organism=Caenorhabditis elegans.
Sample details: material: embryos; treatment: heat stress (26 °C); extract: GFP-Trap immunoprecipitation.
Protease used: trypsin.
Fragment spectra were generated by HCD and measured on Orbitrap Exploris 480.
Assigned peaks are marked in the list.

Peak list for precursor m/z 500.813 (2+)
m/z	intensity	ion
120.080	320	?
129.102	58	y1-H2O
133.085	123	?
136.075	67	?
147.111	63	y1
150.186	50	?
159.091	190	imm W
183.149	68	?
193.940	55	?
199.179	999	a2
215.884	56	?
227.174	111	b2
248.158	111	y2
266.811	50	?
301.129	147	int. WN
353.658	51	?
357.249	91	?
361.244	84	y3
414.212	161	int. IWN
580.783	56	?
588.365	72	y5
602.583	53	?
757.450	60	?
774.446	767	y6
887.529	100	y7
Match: LIWNLLTK (99%)
Mods: none; Elemental formula: C49H81N11O11; Monoisotopic mass: 999.6117 Da; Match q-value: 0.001; Protein: SLC (SoLute Carrier) homolog (slc-25a18.2, Q20847)